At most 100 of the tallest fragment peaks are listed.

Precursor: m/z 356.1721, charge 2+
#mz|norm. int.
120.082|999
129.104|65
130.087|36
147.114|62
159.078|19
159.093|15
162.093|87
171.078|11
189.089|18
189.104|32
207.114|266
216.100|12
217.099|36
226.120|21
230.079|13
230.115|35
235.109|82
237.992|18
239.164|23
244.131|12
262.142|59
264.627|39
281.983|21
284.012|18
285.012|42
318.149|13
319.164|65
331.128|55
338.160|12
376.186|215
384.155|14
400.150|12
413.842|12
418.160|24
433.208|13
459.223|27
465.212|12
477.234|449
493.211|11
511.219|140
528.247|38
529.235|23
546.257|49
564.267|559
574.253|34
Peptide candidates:
#1 FSTGGDK, probability 0.99
Formula: C30H46N8O12
Error: +8.6 ppm
Share of listed intensity explained: 83%
Organism: Homo sapiens
Measured neutral mass: 710.330 Da
Stretches of unproven order: none
Fragment matches: {"120.082": "imm F", "129.104": "y1-18", "130.087": "y1-17", "147.114": "y1", "159.078": "TG internal", "171.078": "ST-18 internal", "189.089": "ST internal", "207.114": "a2", "216.100": "TGG internal", "217.099": "b2-18", "230.079": "GGD internal", "230.115": "y5-18(2+)", "235.109": "b2", "244.131": "y2-18", "262.142": "y2", "318.149": "b3-18", "319.164": "y3", "331.128": "TGGD internal", "376.186": "y4", "459.223": "y5-18", "477.234": "y5", "546.257": "y6-18", "564.267": "y6"}

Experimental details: Biological source: Homo sapiens. The protein sample was treated with trypsin for digestion. Fragment ions were generated by HCD.